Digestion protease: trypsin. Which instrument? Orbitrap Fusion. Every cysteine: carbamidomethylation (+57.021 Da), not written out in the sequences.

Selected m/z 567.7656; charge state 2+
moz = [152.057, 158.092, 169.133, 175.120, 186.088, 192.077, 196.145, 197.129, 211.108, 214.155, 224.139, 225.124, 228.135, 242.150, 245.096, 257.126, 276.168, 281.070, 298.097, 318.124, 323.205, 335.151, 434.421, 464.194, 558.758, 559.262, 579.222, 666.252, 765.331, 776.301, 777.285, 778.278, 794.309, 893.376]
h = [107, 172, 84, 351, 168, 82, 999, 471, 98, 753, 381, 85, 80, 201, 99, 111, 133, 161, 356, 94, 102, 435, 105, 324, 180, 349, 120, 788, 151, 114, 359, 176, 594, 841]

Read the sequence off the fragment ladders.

The 2+ precursor at m/z 567.7656 corresponds to a neutral mass of 1133.517 Da.

y series read C-terminus first; origin at water plus a proton (19.018):
y1 175.120: +156.102 = R
y2 335.151: +160.031 = C(+57.02)
y3 464.194: +129.043 = E
y4 579.222: +115.028 = D
y5 666.252: +87.030 = S
y6 794.309: +128.057 = Q
y7 893.376: +99.067 = V
Intact peptide (MH+) less the final y ion: 241.15 = possibly L/I + Q

Partial sequence: {241.15}VQSDECR.

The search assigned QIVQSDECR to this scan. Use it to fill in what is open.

The gap of 241.15 is QI, calculated 241.143.
Total: 1133.514 Da calculated, 1133.517 Da from the precursor.

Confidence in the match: very high
Assignments:
y1	175.120
y2	335.151
y3	464.194
y4	579.222
y5	666.252
y6	794.309
y7	893.376
b2	242.150
y1-NH3	158.092
y2-NH3	318.124
y6-H2O	776.301
y6-NH3	777.285
b2-H2O	224.139
b2-NH3	225.124
b3-H2O	323.205
a2	214.155
precursor-H2O^2	558.758
int VQ	228.135